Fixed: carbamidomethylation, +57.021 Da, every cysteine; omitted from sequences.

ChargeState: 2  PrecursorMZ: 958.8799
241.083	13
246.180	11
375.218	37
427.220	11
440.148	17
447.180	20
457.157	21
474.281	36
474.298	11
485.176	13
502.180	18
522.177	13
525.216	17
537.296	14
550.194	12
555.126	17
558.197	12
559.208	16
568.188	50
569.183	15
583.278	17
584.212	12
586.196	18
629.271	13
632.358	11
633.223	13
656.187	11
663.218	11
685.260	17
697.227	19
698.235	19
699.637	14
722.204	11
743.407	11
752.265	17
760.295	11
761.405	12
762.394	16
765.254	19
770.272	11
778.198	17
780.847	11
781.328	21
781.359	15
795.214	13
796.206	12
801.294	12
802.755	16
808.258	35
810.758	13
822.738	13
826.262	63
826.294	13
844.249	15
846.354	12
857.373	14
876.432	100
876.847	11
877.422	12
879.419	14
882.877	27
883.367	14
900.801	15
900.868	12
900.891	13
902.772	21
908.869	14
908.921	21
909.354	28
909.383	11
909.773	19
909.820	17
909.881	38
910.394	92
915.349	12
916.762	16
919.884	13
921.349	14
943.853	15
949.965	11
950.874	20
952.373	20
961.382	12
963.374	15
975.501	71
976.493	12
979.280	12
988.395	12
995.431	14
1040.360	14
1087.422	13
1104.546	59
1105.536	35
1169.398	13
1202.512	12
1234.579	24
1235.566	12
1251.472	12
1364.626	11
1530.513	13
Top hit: EES(ph)EEEEVDETGVEVK
Assignment confidence: 0.99
Close rivals: none in contention
Molecular formula: C74H118N17O40P; Mass error: -0.4 ppm; Intensity explained: 24%; Bond coverage: 9 of 15; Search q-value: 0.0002; Measured neutral mass: 1915.745 Da
Fragment annotation: 246.180 y2, 375.218 y3, 474.298 y4, 632.358 y6, 761.405 y7, 876.432 y8, 975.501 y9, 1104.546 y10, 555.126 b4, 743.407 y7-H2O, 780.847 y14-H3PO4++, 241.083 b2-H2O, 457.157 b4-H3PO4, 586.196 b5-H3PO4, 795.214 b6-H2O, 909.881 precursor-H3PO4++

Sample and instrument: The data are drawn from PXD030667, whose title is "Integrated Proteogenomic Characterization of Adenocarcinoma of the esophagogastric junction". Species of origin: Homo sapiens. The protease here was trypsin. For these measurements the instrument was autoflex.